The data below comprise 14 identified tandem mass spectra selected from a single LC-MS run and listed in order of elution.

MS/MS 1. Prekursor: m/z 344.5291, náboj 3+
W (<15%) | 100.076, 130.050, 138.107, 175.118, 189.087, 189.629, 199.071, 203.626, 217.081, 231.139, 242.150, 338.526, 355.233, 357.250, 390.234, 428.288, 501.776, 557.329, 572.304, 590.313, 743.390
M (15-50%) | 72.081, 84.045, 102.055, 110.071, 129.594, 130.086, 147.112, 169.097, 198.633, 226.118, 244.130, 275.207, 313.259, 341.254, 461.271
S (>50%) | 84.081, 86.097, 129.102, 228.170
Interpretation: TIIGGEGEKK
Certainty: strong, 90%
Explained intensity: 53% | Bond coverage: 4 of 9 | Source protein: U3 small nucleolar RNA-associated protein 25 homolog (UTP25, A0AAA9U1V5)
Assigned peaks: 84.045 -> imm E-H2O, 84.081 -> imm K-NH3, 86.097 -> imm L/I, 102.055 -> imm E, 129.102 -> y1-H2O, 129.594 -> y2-NH3 2+, 130.086 -> y1-NH3, 138.107 -> y2 2+, 147.112 -> y1, 231.139 -> y4 2+, 275.207 -> y2, 338.526 -> precursor-H2O 3+, 461.271 -> y4, 572.304 -> y5-H2O, 590.313 -> y5

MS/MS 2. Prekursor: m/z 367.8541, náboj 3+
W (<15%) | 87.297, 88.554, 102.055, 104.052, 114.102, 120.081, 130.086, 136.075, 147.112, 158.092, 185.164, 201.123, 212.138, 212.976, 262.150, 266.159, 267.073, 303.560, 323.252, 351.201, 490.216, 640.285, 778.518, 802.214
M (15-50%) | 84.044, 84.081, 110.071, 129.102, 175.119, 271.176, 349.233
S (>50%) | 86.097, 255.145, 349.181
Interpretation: KHMQDLSSR
Certainty: very strong, 99%
Explained intensity: 52% | Bond coverage: 5 of 8 | Source protein: LDL receptor related protein associated protein 1 (LRPAP1, A0A3Q1MD85)
Assigned peaks: 84.044 -> imm Q-NH3, 84.081 -> imm K-NH3, 86.097 -> imm L/I, 104.052 -> imm M, 110.071 -> imm H, 158.092 -> y1-NH3, 175.119 -> y1, 201.123 -> int(LS), 262.150 -> y2, 266.159 -> b2, 349.181 -> y3, 640.285 -> b5

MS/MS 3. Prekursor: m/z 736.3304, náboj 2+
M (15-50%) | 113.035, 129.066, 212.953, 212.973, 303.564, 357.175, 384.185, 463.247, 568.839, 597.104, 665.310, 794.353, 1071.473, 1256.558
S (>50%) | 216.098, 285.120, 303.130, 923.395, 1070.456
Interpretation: TNSVFEESDSGATK
Certainty: very strong, 99%
Explained intensity: 74% | Bond coverage: 7 of 13 | Source protein: Ankyrin repeat domain 44 (ANKRD44, A0ABI0P6T0)
Assigned peaks: 129.066 -> int(GA), 216.098 -> b2, 285.120 -> b3-H2O, 303.130 -> b3, 384.185 -> b4-H2O, 463.247 -> y5, 665.310 -> y7, 794.353 -> y8, 923.395 -> y9, 1070.456 -> y10, 1256.558 -> y12

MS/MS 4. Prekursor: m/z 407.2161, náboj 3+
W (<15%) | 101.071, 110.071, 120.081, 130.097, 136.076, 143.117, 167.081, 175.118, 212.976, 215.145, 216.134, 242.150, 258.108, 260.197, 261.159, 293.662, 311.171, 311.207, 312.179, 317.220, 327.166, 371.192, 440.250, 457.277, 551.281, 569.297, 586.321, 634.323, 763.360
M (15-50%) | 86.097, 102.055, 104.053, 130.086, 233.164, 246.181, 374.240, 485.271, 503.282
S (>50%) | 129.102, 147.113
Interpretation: SKLQEMEGAVK
Certainty: very strong, 99%
Explained intensity: 78% | Bond coverage: 8 of 10 | Source protein: Myosin-11 (MYH11, A0A3Q1LWN6)
Assigned peaks: 86.097 -> imm L/I, 101.071 -> imm Q, 102.055 -> imm E, 104.053 -> imm M, 129.102 -> y1-H2O, 130.086 -> y1-NH3, 147.113 -> y1, 216.134 -> b2, 242.150 -> int(LQ), 246.181 -> y2, 258.108 -> int(QE), 293.662 -> b5 2+, 311.207 -> b3-H2O, 317.220 -> y3, 371.192 -> int(LQE), 374.240 -> y4, 440.250 -> b4-NH3, 457.277 -> b4, 485.271 -> y5-H2O, 503.282 -> y5, 569.297 -> b5-NH3, 586.321 -> b5, 634.323 -> y6, 763.360 -> y7

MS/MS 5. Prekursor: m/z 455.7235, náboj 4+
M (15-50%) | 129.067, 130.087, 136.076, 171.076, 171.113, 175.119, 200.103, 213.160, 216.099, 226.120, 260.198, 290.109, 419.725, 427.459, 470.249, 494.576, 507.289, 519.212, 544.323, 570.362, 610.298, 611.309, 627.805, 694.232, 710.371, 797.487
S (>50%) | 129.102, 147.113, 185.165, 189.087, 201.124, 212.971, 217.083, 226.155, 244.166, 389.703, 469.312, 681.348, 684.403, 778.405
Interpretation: SESQM[+15.9949]DITDINTPKPK
Certainty: very strong, 99%
Explained intensity: 40% | Bond coverage: 9 of 15 | Source protein: Neprilysin (MME, E1BPL8)
Assigned peaks: 129.102 -> y1-H2O, 130.087 -> y1-NH3, 147.113 -> y1, 189.087 -> a2, 217.083 -> b2, 226.155 -> y2-H2O, 244.166 -> y2, 469.312 -> y4, 507.289 -> y9 2+, 570.362 -> y5, 684.403 -> y6, 694.232 -> b6, 797.487 -> y7

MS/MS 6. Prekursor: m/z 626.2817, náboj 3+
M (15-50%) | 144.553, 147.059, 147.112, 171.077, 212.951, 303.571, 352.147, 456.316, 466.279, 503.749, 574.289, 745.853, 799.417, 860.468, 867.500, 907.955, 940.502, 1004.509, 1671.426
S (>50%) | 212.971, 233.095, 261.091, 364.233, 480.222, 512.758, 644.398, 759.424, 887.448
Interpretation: MESYC[+71.0371]TSGSTDTSPVIK
Certainty: strong, 90%
Explained intensity: 30% | Bond coverage: 7 of 16 | Source protein: D-beta-hydroxybutyrate dehydrogenase, mitochondrial (BDH1, Q02337)
Assigned peaks: 147.112 -> y1, 233.095 -> a2, 261.091 -> b2, 456.316 -> y4, 644.398 -> y6, 759.424 -> y7, 860.468 -> y8, 1004.509 -> y10

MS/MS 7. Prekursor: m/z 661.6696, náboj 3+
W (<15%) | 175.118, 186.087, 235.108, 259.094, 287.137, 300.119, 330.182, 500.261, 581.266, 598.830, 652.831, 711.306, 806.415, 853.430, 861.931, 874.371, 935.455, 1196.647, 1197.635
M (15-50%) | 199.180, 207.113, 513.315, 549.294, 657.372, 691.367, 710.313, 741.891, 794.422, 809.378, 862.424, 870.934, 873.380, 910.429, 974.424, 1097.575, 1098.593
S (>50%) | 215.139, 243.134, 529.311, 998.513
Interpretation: LEEETGQVVGFHQPGSIR
Certainty: very strong, 99%
Explained intensity: 66% | Bond coverage: 12 of 17 | Source protein: Dimethylglycine dehydrogenase (DMGDH, F1MDJ6)
Assigned peaks: 175.118 -> y1, 186.087 -> int(GQ), 215.139 -> a2, 243.134 -> b2, 259.094 -> int(EE), 287.137 -> int(TGQ), 529.311 -> y5, 549.294 -> y10 2+, 598.830 -> y11 2+, 657.372 -> y6, 691.367 -> y13 2+, 741.891 -> y14 2+, 794.422 -> y7, 806.415 -> y15 2+, 861.931 -> y16-H2O 2+, 862.424 -> y16-NH3 2+, 870.934 -> y16 2+, 935.455 -> y17 2+, 998.513 -> y9, 1097.575 -> y10, 1196.647 -> y11

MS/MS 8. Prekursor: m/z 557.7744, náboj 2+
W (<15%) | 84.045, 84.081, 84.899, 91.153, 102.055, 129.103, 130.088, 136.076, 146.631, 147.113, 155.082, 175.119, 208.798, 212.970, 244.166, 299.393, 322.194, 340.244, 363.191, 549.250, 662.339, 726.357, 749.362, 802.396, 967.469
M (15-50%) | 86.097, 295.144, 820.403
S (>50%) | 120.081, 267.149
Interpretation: FFASIGESEK
Certainty: very strong, 99%
Explained intensity: 82% | Bond coverage: 7 of 9 | Source protein: Dysferlin (DYSF, A6QQP7)
Assigned peaks: 84.045 -> imm E-H2O, 84.081 -> imm K-NH3, 86.097 -> imm L/I, 102.055 -> imm E, 120.081 -> imm F, 129.103 -> y1-H2O, 130.088 -> y1-NH3, 147.113 -> y1, 267.149 -> a2, 295.144 -> b2, 363.191 -> y3, 549.250 -> y5, 662.339 -> y6, 749.362 -> y7, 802.396 -> y8-H2O, 820.403 -> y8, 967.469 -> y9

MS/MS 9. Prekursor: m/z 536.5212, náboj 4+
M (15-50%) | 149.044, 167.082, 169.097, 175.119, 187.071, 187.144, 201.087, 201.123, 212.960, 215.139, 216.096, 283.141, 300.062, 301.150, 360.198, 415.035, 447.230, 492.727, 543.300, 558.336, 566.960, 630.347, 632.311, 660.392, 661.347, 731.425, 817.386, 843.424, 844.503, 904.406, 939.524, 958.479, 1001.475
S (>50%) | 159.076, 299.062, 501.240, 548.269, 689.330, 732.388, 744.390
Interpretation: LTTIIEEAEAAPSQGGGASGQR
Certainty: strong, 90%
Explained intensity: 32% | Bond coverage: 8 of 21 | Source protein: Epiplakin 1 (EPPK1, A0A3Q1LMV9)
Assigned peaks: 175.119 -> y1, 187.144 -> a2, 215.139 -> b2, 216.096 -> int(GAS), 360.198 -> y3, 447.230 -> y4, 492.727 -> y11-NH3 2+, 501.240 -> y11 2+, 632.311 -> y7, 689.330 -> y8, 817.386 -> y9, 1001.475 -> y11

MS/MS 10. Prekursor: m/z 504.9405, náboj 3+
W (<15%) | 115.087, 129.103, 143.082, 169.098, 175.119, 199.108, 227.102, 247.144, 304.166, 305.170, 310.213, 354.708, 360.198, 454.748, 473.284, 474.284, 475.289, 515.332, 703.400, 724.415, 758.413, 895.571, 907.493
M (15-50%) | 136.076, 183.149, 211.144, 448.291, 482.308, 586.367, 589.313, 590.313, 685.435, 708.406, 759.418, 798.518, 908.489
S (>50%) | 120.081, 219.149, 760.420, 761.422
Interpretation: AAALDVTYPEPLPR
Certainty: strong, 90%
Explained intensity: 14% | Bond coverage: 4 of 13 | Source protein: Uncharacterized protein (LOC515578, G3N069)
Assigned peaks: 115.087 -> a2, 136.076 -> imm Y, 143.082 -> b2, 175.119 -> y1, 354.708 -> y6 2+, 482.308 -> y4, 708.406 -> y6

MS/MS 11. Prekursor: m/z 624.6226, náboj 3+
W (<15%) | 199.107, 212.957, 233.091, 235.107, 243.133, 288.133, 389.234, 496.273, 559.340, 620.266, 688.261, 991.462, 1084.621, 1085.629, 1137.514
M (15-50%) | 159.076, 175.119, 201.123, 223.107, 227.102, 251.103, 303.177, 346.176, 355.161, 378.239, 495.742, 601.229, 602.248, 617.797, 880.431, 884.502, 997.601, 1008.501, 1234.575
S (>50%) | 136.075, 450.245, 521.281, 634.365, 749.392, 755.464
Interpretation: ASFSSASPEQMDLAFQR
Certainty: very strong, 99%
Explained intensity: 55% | Bond coverage: 9 of 16 | Source protein: Kynurenine/alpha-aminoadipate aminotransferase, mitochondrial (AADAT, Q5E9N4)
Assigned peaks: 159.076 -> b2, 175.119 -> y1, 199.107 -> int(PE-CO), 227.102 -> int(PE), 235.107 -> int(SF), 288.133 -> b3-H2O, 303.177 -> y2, 355.161 -> int(PEQ), 450.245 -> y3, 495.742 -> y8-H2O 2+, 521.281 -> y4, 601.229 -> int(PEQMD), 617.797 -> y10 2+, 620.266 -> b7-H2O, 634.365 -> y5, 749.392 -> y6, 880.431 -> y7, 991.462 -> y8-NH3, 1234.575 -> y10

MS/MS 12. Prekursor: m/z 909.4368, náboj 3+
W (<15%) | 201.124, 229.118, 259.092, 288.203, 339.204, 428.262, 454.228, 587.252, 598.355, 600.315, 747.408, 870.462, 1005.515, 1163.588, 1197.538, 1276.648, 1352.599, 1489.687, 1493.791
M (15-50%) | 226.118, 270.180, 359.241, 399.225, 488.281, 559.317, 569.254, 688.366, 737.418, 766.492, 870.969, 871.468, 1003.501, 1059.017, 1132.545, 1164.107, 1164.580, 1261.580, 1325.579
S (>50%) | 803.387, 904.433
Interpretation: GLVEPQIDDPNSSLEEVTDEAEAIR
Certainty: very strong, 99%
Explained intensity: 66% | Bond coverage: 13 of 24 | Source protein: ENDOD1 protein (ENDOD1, A7YY77)
Assigned peaks: 201.124 -> int(SL), 226.118 -> int(PQ), 229.118 -> int(VE), 259.092 -> int(EE), 270.180 -> b3, 288.203 -> y2, 339.204 -> int(PQI), 359.241 -> y3, 399.225 -> b4, 454.228 -> int(VEPQ), 488.281 -> y4, 559.317 -> y5, 569.254 -> int(PQIDD), 688.366 -> y6, 737.418 -> b7, 803.387 -> y7, 904.433 -> y8, 1003.501 -> y9, 1132.545 -> y10, 1261.580 -> y11

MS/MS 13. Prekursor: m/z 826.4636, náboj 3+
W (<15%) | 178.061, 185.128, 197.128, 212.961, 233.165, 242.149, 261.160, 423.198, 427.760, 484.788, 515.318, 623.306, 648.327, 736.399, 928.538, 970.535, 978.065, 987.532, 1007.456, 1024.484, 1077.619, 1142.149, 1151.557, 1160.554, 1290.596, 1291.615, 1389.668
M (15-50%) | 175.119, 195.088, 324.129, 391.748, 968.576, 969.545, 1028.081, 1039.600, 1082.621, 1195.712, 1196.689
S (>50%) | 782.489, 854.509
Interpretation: GHEVTVLTSSASILIDPNKPSAIK
Certainty: strong, 90%
Explained intensity: 49% | Bond coverage: 10 of 23 | Source protein: UDP-glucuronosyltransferase (LOC100138004, E1BBB3)
Assigned peaks: 185.128 -> int(AI), 195.088 -> b2, 324.129 -> b3, 423.198 -> b4, 427.760 -> y8 2+, 515.318 -> y5, 623.306 -> b6, 736.399 -> b7, 854.509 -> y8, 968.576 -> y19-H2O 2+, 969.545 -> y9, 1028.081 -> y20 2+, 1077.619 -> y21 2+, 1082.621 -> y10, 1142.149 -> y22 2+, 1151.557 -> b12-H2O, 1195.712 -> y11

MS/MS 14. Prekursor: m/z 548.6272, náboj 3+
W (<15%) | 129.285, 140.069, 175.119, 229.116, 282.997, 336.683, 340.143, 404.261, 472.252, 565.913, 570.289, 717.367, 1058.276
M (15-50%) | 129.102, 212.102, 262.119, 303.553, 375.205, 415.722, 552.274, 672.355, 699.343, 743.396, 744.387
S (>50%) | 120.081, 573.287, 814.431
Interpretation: QDLVNFLAAVGGHFR
Certainty: very strong, 99%
Explained intensity: 66% | Bond coverage: 6 of 14 | Source protein: Tyrosine--tRNA ligase (YARS2, F6RX18)
Assigned peaks: 120.081 -> imm F, 175.119 -> y1, 262.119 -> int(NF), 336.683 -> y6 2+, 375.205 -> int(NFL), 552.274 -> b5-H2O, 570.289 -> b5, 573.287 -> y5, 672.355 -> y6, 699.343 -> b6-H2O, 743.396 -> y7, 814.431 -> y8

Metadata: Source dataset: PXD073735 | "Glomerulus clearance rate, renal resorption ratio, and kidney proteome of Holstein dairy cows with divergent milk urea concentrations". The biological source of the sample is Bos taurus. Experimental condition: strain: German Holstein; material: kidney cortex and medulla; medium: total mixed ration, 15% crude protein. The protease used was trypsin. For these measurements the instrument was Q Exactive HF.